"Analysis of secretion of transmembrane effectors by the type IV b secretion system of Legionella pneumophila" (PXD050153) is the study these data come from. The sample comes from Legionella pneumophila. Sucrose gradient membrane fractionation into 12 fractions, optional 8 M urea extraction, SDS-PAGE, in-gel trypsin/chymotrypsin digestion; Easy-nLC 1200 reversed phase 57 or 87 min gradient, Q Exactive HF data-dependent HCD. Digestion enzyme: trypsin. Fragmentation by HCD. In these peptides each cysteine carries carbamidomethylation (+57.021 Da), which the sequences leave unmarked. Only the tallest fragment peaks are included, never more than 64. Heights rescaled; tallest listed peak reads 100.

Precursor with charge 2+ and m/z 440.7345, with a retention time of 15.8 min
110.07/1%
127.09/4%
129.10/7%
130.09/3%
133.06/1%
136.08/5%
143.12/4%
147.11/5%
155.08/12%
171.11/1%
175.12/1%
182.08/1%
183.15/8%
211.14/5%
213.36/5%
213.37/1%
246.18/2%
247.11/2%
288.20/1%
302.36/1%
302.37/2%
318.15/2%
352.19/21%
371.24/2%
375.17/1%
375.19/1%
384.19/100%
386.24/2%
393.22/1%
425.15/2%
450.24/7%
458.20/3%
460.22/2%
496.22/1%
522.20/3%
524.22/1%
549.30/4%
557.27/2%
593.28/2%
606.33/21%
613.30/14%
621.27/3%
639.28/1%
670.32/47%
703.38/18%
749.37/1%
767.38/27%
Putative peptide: IPGYGM(ox)VK, probability 99%
Molecular formula: C40H65N9O11S
Share of listed intensity explained: 90%
Backbone bonds with an ion: 7 of 7
Neutral mass: 879.454 Da
Stretches of unproven order: none
Annotated peaks:
110.07/1% ?
127.09/4% internal PG-CO
129.10/7% y1-H2O
130.09/3% y1-NH3
133.06/1% ?
136.08/5% imm(Y)
143.12/4% ?
147.11/5% y1
155.08/12% internal PG
171.11/1% ?
175.12/1% ?
182.08/1% ?
183.15/8% a2
211.14/5% b2
213.36/5% ?
213.37/1% ?
246.18/2% y2
247.11/2% internal M(ox)V
288.20/1% ?
302.36/1% ?
302.37/2% ?
318.15/2% internal PGY
352.19/21% y7-CH4SO++
371.24/2% ?
375.17/1% internal PGYG
375.19/1% ?
384.19/100% y7++
386.24/2% y4-CH4SO
393.22/1% y3
425.15/2% internal GYGM(ox)
450.24/7% y4
458.20/3% ?
460.22/2% ?
496.22/1% ?
522.20/3% internal PGYGM(ox)
524.22/1% ?
549.30/4% y5-CH4SO
557.27/2% ?
593.28/2% ?
606.33/21% y6-CH4SO
613.30/14% y5
621.27/3% internal PGYGM(ox)V
639.28/1% ?
670.32/47% y6
703.38/18% y7-CH4SO
749.37/1% ?
767.38/27% y7